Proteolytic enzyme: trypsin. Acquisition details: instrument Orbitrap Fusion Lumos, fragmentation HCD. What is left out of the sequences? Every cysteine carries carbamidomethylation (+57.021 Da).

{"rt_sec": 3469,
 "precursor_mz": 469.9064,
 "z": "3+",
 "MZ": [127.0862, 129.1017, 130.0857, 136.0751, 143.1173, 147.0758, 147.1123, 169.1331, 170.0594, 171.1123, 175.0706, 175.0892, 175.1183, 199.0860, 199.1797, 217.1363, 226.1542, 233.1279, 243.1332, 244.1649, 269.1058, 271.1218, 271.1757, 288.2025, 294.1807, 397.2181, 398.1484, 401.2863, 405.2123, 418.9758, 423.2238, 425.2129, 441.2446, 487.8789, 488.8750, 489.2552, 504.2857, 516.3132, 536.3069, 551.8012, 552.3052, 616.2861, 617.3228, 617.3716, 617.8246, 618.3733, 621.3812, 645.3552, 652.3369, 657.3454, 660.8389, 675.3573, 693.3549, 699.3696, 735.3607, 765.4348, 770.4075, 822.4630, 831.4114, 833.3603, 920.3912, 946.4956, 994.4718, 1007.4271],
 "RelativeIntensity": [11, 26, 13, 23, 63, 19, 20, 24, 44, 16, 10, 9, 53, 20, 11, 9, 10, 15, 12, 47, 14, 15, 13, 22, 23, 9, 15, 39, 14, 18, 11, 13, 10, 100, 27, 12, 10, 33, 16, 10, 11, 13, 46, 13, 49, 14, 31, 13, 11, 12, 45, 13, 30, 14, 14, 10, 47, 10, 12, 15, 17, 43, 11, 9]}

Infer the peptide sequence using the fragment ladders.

Precursor at m/z 469.9064 and 3+, hence neutral mass 1406.697 Da.

y ladder from the C-terminus, baseline water + proton = 19.018:
y1 175.1183: +156.1005 = R
y2 288.2025: +113.0842 = L/I
y3 401.2863: +113.0838 = L/I
y4 516.3132: +115.0269 = D
y5 645.3552: +129.0420 = E
y? 946.4956: +301.1404 = residues not identified by this step
MH+ - last y ion: 461.21 = residues not identified by this step

The b series is read from the N-terminus and starts from a proton (1.007):
b2 175.0706: +174.0633 = possibly S + S
b? 616.2861: +441.2155 = residues not identified by this step
b? 1007.4271: +391.1410 = residues not identified by this step
Last b ion to MH+ minus water: 382.27 = residues not identified by this step

Across the two ladders, b 175.0706 to the complement of y 946.4956: 287.15 = a gap that could be M + R, or T + W
Across the two ladders, b 616.2861 to the complement of y 946.4956: 154.07 = a gap that could be G + P
Across the two ladders, b 616.2861 to the complement of y 645.3552: 147.07 = F

These singly charged ions give only part of the sequence: [174.0633][287.15][154.07]FEDLLR. Any L could be I.

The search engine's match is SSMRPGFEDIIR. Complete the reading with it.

SS weighs 174.064, for the gap of 174.0633.
MR weighs 287.142, for the gap of 287.15.
PG weighs 154.074, for the gap of 154.07.
Calculated mass 1406.698 Da; observed 1406.697 Da.

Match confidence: near certain
Peak identities: 175.1183 [y1], 288.2025 [y2], 401.2863 [y3], 516.3132 [y4], 645.3552 [y5], 946.4956 [y8], 551.8012 [y9^2], 617.3228 [y10^2], 660.8389 [y11^2], 175.0706 [b2], 616.2861 [b6], 1007.4271 [b9], 271.1757 [y2-17], 147.0758 [a2], 552.3052 [y9^2 isotope], 617.8246 [y10^2 isotope]